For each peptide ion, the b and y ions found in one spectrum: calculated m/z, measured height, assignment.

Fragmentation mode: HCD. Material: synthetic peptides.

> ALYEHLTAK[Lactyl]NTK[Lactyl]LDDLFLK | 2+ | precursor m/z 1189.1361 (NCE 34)
(1763.979 377) [y14]
(1650.895 617) [y13]
(1549.847 387) [y12]
(1314.669 198) [b11]
(1278.694 287) [y10]
(1213.621 185) [b10]
(1099.578 633) [b9]
(899.462 394) [b8]
(828.425 452) [b7]
(750.403 356) [y6]
(727.377 833) [b6]
(635.376 298) [y5]
(614.293 1000) [b5]
(520.349 396) [y4]
(407.265 479) [y3]
(348.192 216) [b3]
(260.197 537) [y2]
(185.128 206) [b2]
(147.113 636) [y1]

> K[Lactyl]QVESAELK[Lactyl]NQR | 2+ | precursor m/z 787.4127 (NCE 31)
(1373.702 87) [y11]
(1271.648 21) [b10]
(1245.643 921) [y10]
(1146.575 543) [y9]
(1017.532 449) [y8]
(957.489 9) [b8]
(930.500 258) [y7]
(859.463 223) [y6]
(730.421 241) [y5]
(715.362 17) [b6]
(644.325 35) [b5]
(636.328 3) [b10^2+]
(617.337 142) [y4]
(579.306 10) [b9^2+]
(557.293 109) [b4]
(430.235 40) [y6^2+]
(428.250 354) [b3]
(417.220 230) [y3]
(329.182 1000) [b2]
(303.178 70) [y2]
(175.119 270) [y1]

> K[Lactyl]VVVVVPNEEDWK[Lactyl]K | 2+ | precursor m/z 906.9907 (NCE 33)
(1612.858 11) [y13]
(1513.790 113) [y12]
(1414.721 156) [y11]
(1315.653 199) [y10]
(1216.584 295) [y9]
(1117.516 1000) [y8]
(1020.463 47) [y7]
(906.420 60) [y6]
(777.378 80) [y5]
(696.465 16) [b6]
(648.335 133) [y4]
(597.397 143) [b5]
(559.262 28) [y8^2+]
(533.308 206) [y3]
(498.329 415) [b4]
(399.260 935) [b3]
(347.229 155) [y2]
(300.192 798) [b2]
(147.113 45) [y1]

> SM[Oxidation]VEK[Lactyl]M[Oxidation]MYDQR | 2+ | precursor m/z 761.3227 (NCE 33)
(1287.571 310) [y9]
(1188.502 354) [y8]
(1059.460 328) [y7]
(859.344 333) [y6]
(810.337 26) [b6]
(712.308 312) [y5]
(663.302 40) [b5]
(644.289 29) [y9^2+]
(581.268 196) [y4]
(530.234 44) [y7^2+]
(463.186 105) [b4]
(418.204 206) [y3]
(334.143 250) [b3]
(303.178 944) [y2]
(235.075 1000) [b2]
(175.119 228) [y1]

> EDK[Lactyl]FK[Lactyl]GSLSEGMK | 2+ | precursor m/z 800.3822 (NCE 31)
(1355.688 21) [y11]
(1155.571 262) [y10]
(1049.515 14) [b8]
(1008.503 780) [y9]
(808.387 1000) [y8]
(792.377 415) [b5]
(751.365 247) [y7]
(678.347 102) [y11^2+]
(664.333 162) [y6]
(633.298 6) [b10^2+]
(592.261 50) [b4]
(578.289 20) [y10^2+]
(551.249 182) [y5]
(504.755 37) [y9^2+]
(445.193 473) [b3]
(335.175 120) [y3]
(278.153 73) [y2]
(245.077 27) [b2]
(147.113 379) [y1]

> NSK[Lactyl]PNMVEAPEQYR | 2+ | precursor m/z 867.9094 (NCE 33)
(1333.620 1000) [y11]
(1236.568 81) [y10]
(1122.525 91) [y9]
(991.484 154) [y8]
(892.416 236) [y7]
(767.372 39) [y12^2+]
(763.373 223) [y6]
(692.336 200) [y5]
(667.314 29) [y11^2+]
(466.241 37) [y3]
(402.198 307) [b3]
(338.182 21) [y2]
(202.082 22) [b2]
(175.119 117) [y1]

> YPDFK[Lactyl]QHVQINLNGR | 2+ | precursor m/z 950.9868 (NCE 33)
(1640.850 157) [y13]
(1378.755 140) [y11]
(1328.663 169) [b10]
(1178.639 587) [y10]
(1087.521 197) [b8]
(1050.580 1000) [y9]
(913.521 658) [y8]
(869.455 182) [y14^2+]
(814.453 738) [y7]
(723.335 179) [b5]
(686.394 144) [y6]
(573.310 399) [y5]
(523.219 168) [b4]
(346.183 167) [y3]
(175.119 317) [y1]

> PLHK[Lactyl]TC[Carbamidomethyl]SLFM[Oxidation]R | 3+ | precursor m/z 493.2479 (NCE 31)
(809.397 7) [b6]
(690.842 6) [y10^2+]
(669.339 534) [y5]
(649.367 228) [b5]
(582.307 386) [y4]
(548.319 147) [b4]
(469.223 1000) [y3]
(448.718 11) [b7^2+]
(405.202 19) [b6^2+]
(348.203 257) [b3]
(325.187 431) [b5^2+]
(322.154 309) [y2]
(291.657 11) [y4^2+]
(274.663 265) [b4^2+]
(235.115 206) [y3^2+]
(211.144 95) [b2]
(175.119 714) [y1]

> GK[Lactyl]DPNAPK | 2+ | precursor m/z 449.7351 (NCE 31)
(752.357 3) [b7]
(655.305 99) [b6]
(641.325 768) [y6]
(584.267 10) [b5]
(526.298 1000) [y5]
(470.225 7) [b4]
(429.246 63) [y4]
(421.224 78) [y7^2+]
(373.172 247) [b3]
(328.156 7) [b6^2+]
(321.166 17) [y6^2+]
(315.203 154) [y3]
(263.653 11) [y5^2+]
(258.145 459) [b2]
(244.166 429) [y2]
(215.126 5) [y4^2+]
(147.113 103) [y1]